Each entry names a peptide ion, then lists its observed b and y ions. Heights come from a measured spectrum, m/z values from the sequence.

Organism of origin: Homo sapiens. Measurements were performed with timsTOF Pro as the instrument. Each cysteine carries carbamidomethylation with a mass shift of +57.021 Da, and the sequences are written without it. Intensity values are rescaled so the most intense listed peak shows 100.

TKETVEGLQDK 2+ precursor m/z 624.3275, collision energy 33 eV
- 230.150 (100) b2
- 262.140 (98) y2
- 359.193 (68) b3
- 390.198 (90) y3
- 460.240 (81) b4
- 503.282 (63) y4
- 559.309 (58) b5
- 560.304 (93) y5
- 788.415 (78) y7
- 858.457 (64) b8
- 889.463 (61) y8
- 1018.505 (49) y9

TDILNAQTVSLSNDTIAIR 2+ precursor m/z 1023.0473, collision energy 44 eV
- 443.250 (100) b4
- 557.293 (56) b5
- 628.330 (20) b6
- 756.389 (61) b7
- 802.442 (69) y7
- 857.436 (86) b8
- 889.474 (56) y8
- 956.505 (60) b9
- 1002.558 (29) y9
- 1089.590 (20) y10
- 1289.706 (99) y12
- 1417.765 (47) y13

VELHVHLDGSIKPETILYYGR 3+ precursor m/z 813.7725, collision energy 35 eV
- 479.261 (71) b4
- 556.293 (73) y9 2+
- 558.267 (44) y4
- 578.330 (62) b5
- 620.340 (64) y10 2+
- 664.870 (19) b12 2+
- 671.351 (51) y5
- 715.389 (69) b6
- 748.909 (88) y13 2+
- 784.435 (34) y6
- 806.422 (100) y14 2+
- 828.473 (23) b7
- 884.983 (54) b16 2+
- 885.483 (53) y7
- 931.494 (74) y16 2+
- 943.500 (25) b8
- 981.028 (63) y17 2+
- 1014.525 (40) y8
- 1023.057 (56) b18 2+
- 1087.553 (56) b10
- 1104.589 (60) b19 2+
- 1111.578 (100) y9
- 1200.637 (37) b11

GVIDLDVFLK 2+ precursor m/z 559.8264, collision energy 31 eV
- 407.265 (69) y3
- 506.334 (36) y4
- 621.361 (68) y5
- 734.445 (100) y6
- 849.472 (56) y7
- 962.556 (81) y8